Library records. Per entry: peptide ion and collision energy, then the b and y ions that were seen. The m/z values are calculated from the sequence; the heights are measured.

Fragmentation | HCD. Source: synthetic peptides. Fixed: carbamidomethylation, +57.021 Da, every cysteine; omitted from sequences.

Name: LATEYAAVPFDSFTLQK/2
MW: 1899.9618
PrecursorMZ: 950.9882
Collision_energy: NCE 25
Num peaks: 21
147.11 1 y1
185.13 3 b2
275.17 2 y2
286.18 3 b3
388.26 2 y3
415.22 4 b4
489.30 3 y4
578.28 5 b5
636.37 1 y5
649.32 8 b6
720.36 16 b7
723.40 4 y6
808.40 2 y14(2+)
819.42 15 b8
838.43 1 y7
985.50 1 y8
1082.55 100 y9
1181.62 15 y10
1252.66 14 y11
1323.69 10 y12
1486.76 4 y13

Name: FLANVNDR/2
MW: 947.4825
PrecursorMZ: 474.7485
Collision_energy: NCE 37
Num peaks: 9
175.12 33 y1
261.16 17 b2
290.15 4 y2
332.20 1 b3
404.19 12 y3
503.26 12 y4
617.30 26 y5
688.34 100 y6
801.42 14 y7

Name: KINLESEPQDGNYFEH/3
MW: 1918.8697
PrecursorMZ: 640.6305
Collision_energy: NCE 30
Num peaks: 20
156.08 69 y1
242.19 4 b2
285.12 17 y2
343.20 3 b6(2+)
356.23 5 b3
432.19 23 y3
469.31 11 b4
505.20 3 y8(2+)
553.73 100 y9(2+)
595.25 16 y4
598.36 23 b5
685.39 17 b6
709.29 9 y5
766.32 35 y6
814.43 96 b7
881.34 60 y7
911.48 4 b8
1009.40 7 y8
1039.54 4 b9
1106.45 10 y9

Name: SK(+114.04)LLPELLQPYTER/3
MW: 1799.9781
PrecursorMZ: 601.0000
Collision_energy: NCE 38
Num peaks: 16
175.12 11 y1
304.16 2 y2
330.18 3 b2
333.17 8 y5(2+)
405.21 8 y3
443.26 9 b3
556.35 18 b4
568.27 14 y4
653.40 1 b5
665.33 100 y5
782.44 29 b6
793.38 19 y6
895.52 22 b7
906.47 8 y7
1008.61 3 b8
1019.55 2 y8

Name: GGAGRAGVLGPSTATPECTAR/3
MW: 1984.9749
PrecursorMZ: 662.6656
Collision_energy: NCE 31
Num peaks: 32
175.12 4 y1
347.20 2 y3
367.17 27 y6(2+)
370.21 1 b9(2+)
398.72 3 b10(2+)
399.21 3 b5
417.69 6 y7(2+)
447.25 5 b11(2+)
470.25 1 b6
490.77 1 b12(2+)
507.23 11 y4
527.27 3 b7
541.29 2 b13(2+)
576.81 1 b14(2+)
595.78 3 y11(2+)
626.34 23 b8
627.33 7 b15(2+)
636.28 9 y5
733.33 100 y6
739.42 35 b9
796.44 53 b10
834.38 37 y7
905.41 21 y8
906.44 8 b20(2+)
980.53 5 b12
1006.46 11 y9
1081.57 3 b13
1093.49 8 y10
1152.61 3 b14
1190.55 3 y11
1247.57 2 y12
1253.66 4 b15

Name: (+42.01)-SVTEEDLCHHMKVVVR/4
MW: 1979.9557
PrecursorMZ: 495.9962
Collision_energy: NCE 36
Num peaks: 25
175.12 36 y1
229.12 13 b2
274.19 10 y2
300.71 4 y5(2+)
366.23 6 y6(2+)
373.26 32 y3
426.90 8 y10(3+)
434.76 26 y7(2+)
465.24 11 y11(3+)
472.32 46 y4
503.29 44 y8(2+)
508.26 7 y12(3+)
551.27 10 y13(3+)
583.31 62 y9(2+)
584.96 17 y14(3+)
600.42 40 y5
639.85 46 y10(2+)
697.36 55 y11(2+)
731.46 42 y6
761.88 100 y12(2+)
826.41 29 y13(2+)
868.52 59 y7
876.93 13 y14(2+)
1005.58 20 y8
1165.61 4 y9